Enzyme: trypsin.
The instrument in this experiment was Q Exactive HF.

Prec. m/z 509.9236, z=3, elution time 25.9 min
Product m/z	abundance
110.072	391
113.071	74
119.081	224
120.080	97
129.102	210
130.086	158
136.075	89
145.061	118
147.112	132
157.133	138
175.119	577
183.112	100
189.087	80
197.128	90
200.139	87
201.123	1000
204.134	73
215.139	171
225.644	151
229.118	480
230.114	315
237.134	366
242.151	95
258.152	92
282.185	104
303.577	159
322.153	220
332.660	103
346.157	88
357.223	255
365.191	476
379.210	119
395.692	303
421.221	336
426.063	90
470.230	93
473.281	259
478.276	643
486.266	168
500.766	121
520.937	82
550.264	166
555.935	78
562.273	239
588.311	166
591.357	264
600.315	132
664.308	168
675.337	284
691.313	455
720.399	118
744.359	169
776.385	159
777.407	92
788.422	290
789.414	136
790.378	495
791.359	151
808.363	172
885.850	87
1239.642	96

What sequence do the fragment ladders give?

The 3+ precursor at m/z 509.9236 corresponds to a neutral mass of 1526.749 Da.

y ladder, starting at 19.018 for water plus a proton, read from the C-terminus:
y1 175.119: +156.101 = R
y2 322.153: +147.034 = M(+15.99)
y3 421.221: +99.068 = V
y4 550.264: +129.043 = E
y5 664.308: +114.044 = N
y7 808.363: +144.055 = a gap, perhaps G + S
From the final y ion to the full peptide (MH+): 719.39 = residues left unassigned

b series, read from the N-terminus, starting from a proton (1.007):
b2 237.134: +236.127 = a gap, perhaps H + V
b3 365.191: +128.057 = Q
b4 478.276: +113.085 = L/I
b5 591.357: +113.081 = L/I
b6 720.399: +129.042 = E

Together the steps give <236.127>QLLE<144.055>NEVM(ox)R, with each open stretch written as its mass. I and L are not distinguished.

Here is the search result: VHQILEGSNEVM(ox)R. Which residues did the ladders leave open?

- VH: calculated 236.127, observed 236.127
- GS: calculated 144.053, observed 144.055
Total: 1526.751 Da calculated, 1526.749 Da from the precursor.

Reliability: near certain
Fragment ions: 478.276 (b4); 175.119 (y1); 365.191 (b3); 110.072 (immonium H); 237.134 (b2); 421.221 (y3); 591.357 (b5); 357.223 (y3-CH4SO); 322.153 (y2); 808.363 (y7); 744.359 (y7-CH4SO); 486.266 (y4-CH4SO); 664.308 (y5); 550.264 (y4); 379.210 (int. HQI); 720.399 (b6); 332.660 (y5^2+)
Probably co-isolated: TQLSDAVQR/2 at m/z 509.27, with 230.114 (b2); 473.281 (y4); 588.311 (y5); 675.337 (y6); 788.422 (y7)